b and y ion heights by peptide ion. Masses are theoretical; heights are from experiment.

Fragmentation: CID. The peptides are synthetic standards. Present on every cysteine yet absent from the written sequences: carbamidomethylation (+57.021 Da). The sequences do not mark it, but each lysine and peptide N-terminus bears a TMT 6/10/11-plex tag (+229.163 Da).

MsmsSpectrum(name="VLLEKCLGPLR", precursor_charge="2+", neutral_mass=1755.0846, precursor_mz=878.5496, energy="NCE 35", MZ=[329.239,385.256,442.277,521.357,536.829,555.361,601.373,657.892,684.449,686.425,714.434,715.392,734.952,791.494,1041.707,1072.650,1201.738,1314.776,1371.843,1427.861,1468.896,1581.980], ab=[41,9,70,3,50,55,19,28,51,24,29,41,7,58,27,69,60,100,29,86,1,42], annotation=["b1","y3","y4","b5^2+","y7^2+","y5","b6^2+","y9^2+","b4","b8^2+","y10^2+","y6","b9^2+","b10^2+","b5","y7","b6","y9","b8","y10","b9","b10"])

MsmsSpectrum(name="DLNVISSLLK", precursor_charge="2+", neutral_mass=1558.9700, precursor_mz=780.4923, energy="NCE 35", MZ=[345.197,376.276,458.281,489.360,572.324,602.444,671.393,689.476,776.508,784.477,871.509,889.592,958.541,988.660,1071.625,1102.703,1184.709,1215.787], ab=[33,55,17,39,64,19,100,28,12,9,21,73,12,27,18,34,32,20], annotation=["b1","y1","b2","y2","b3","y3","b4","y4","y5","b5","b6","y6","b7","y7","b8","y8","b9","y9"])

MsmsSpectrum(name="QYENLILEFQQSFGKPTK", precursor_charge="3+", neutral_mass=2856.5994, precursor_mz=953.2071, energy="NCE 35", MZ=[358.229,376.276,466.321,477.323,494.831,521.292,568.366,574.376,611.882,650.335,675.911,739.940,764.378,813.474,877.462,931.634,934.538,988.656,990.546,1047.622,1103.630,1104.643,1135.724,1142.623,1169.165,1191.149,1222.756,1232.672,1241.673,1250.696,1350.815,1379.741,1478.873,1507.799,1625.942,1635.858,1722.890,1754.984,1868.068,1926.980], ab=[7,21,2,3,9,8,12,59,14,11,9,9,18,31,50,55,40,22,52,5,23,27,11,57,9,2,24,39,9,29,100,10,8,9,2,5,2,1,5,4], annotation=["b1","y1","y4^2+","y2","y5^2+","b2","y6^2+","y3","y7^2+","b3","y8^2+","y9^2+","b4","y10^2+","b5","y4","y12^2+","y5","b6","y14^2+","b7","y15^2+","y6","b15^2+","y16^2+","b16^2+","y7","b8","b17^2+","y17^2+","y8","b9","y9","b10","y10","b11","b12","y11","y12","b14"])

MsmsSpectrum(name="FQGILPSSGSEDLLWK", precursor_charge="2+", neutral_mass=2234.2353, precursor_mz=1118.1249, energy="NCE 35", MZ=[376.276,377.239,505.297,562.355,675.439,724.385,780.927,788.523,885.540,903.550,972.572,1032.593,1059.604,1176.646,1203.657,1263.678,1332.700,1350.710,1447.763,1560.811,1673.895,1730.953,1859.011,1859.974], ab=[9,5,10,28,46,3,2,74,2,5,4,4,3,6,1,5,6,4,100,25,13,7,3,6], annotation=["y1","b1","b2","y2","y3","y11^2+","y12^2+","y4","b6","y5","b7","y6","b8","y8","b10","y9","b11","y10","y11","b13","b14","y14","y15","b15"])

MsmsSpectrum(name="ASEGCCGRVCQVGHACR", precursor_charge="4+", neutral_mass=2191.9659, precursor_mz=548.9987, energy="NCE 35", MZ=[175.119,272.126,276.470,301.207,335.150,350.171,388.239,406.187,487.220,494.216,517.282,540.564,543.246,543.750,554.247,559.571,574.303,596.603,600.267,602.585,603.781,620.282,621.801,631.596,650.312,673.625,683.797,699.336,730.327,734.334,747.826,797.360,810.342,825.871,827.394,838.853,946.890], ab=[3,19,1,15,7,4,5,39,4,4,33,34,21,5,6,9,15,21,81,7,25,7,3,4,19,11,41,15,21,16,100,24,3,51,25,3,4], annotation=["y1","y4^2+","y7^3+","b1","y2","y6^2+","b2","y3","y12^3+","y8^2+","b3","y13^3+","y4","y9^2+","b8^2+","y14^3+","b4","b14^3+","y5","y15^3+","b9^2+","b15^3+","y10^2+","y16^3+","y11^2+","b16^3+","b10^2+","y6","y12^2+","b5","b11^2+","b12^2+","y13^2+","b13^2+","y7","y14^2+","y16^2+"])

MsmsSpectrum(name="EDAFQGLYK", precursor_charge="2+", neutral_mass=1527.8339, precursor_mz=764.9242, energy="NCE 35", MZ=[359.213,376.276,474.240,539.339,545.277,652.423,692.345,709.445,820.404,837.503,877.425,984.572,990.509,1055.609,1153.573,1170.636], ab=[22,34,100,40,28,12,33,60,58,24,22,30,32,76,24,21], annotation=["b1","y1","b2","y2","b3","y3","b4","y4","b5","y5","b6","y6","b7","y7","b8","y8"])

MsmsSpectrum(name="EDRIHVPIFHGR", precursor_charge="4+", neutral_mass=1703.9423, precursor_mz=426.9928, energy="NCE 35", MZ=[175.119,185.103,232.140,258.638,294.166,315.674,327.189,359.213,359.540,363.706,369.199,372.216,397.235,411.244,440.746,446.257,449.586,474.240,481.770,490.280,491.944,510.951,516.268,538.806,595.348,629.352,630.341,668.882,726.405], ab=[2,8,9,8,2,3,5,7,13,25,29,1,8,9,33,1,7,5,4,100,10,3,38,3,56,4,1,10,7], annotation=["y1","y3^2+","y2","y4^2+","b5^3+","b3^2+","b6^3+","b1","b7^3+","y6^2+","y3","b4^2+","b8^3+","y10^3+","b5^2+","b9^3+","y11^3+","b2","y8^2+","b6^2+","b10^3+","b11^3+","y4","b7^2+","b8^2+","y5","b3","b9^2+","y6"])